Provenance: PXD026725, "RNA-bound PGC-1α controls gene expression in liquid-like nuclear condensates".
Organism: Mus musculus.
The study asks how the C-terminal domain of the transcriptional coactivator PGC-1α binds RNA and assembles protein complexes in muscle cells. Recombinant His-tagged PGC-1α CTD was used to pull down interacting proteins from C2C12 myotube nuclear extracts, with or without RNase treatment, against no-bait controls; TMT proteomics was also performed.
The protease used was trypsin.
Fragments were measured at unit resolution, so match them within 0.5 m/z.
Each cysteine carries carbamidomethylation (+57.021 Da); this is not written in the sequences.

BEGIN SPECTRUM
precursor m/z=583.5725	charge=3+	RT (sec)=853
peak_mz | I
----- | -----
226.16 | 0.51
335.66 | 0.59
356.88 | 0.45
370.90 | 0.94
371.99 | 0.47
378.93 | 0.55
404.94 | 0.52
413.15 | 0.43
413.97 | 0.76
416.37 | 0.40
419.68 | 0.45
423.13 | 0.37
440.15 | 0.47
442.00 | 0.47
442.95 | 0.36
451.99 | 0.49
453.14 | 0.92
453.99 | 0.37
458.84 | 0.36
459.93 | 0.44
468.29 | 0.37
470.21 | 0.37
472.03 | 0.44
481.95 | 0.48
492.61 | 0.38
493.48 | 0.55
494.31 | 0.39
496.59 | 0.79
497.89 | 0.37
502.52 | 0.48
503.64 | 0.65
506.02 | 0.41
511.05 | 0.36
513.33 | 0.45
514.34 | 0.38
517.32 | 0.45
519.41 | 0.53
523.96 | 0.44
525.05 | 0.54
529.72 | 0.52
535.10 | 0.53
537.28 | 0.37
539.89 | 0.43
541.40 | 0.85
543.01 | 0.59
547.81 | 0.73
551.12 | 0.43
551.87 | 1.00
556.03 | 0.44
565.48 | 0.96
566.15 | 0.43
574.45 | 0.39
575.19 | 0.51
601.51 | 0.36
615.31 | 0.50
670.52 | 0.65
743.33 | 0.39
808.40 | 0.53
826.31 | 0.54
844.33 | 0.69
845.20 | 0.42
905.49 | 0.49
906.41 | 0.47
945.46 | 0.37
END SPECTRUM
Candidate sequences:
1. KCDHESSPGTDEDKSG (confidence 90%)
Molecular formula: C67H105N21O32S | Theoretical neutral mass: 1747.6955 Da | Precursor error: +0.1 ppm | Intensity explained: 10% | Bonds covered: 3 of 15 | Protein: Peptidyl-prolyl cis-trans isomerase G (Ppig, A2AR02) | Protein's organism: Mus musculus | Neutral mass: 1747.696 Da | Order not fixed by the main ion series: K1-S7, G9-D11, E12-G16
Fragment annotation:
y(8)(2+): 404.94
y(5): 535.10
y(8): 808.40
b(7): 844.33
b(7) isotope: 845.20
y(9): 905.49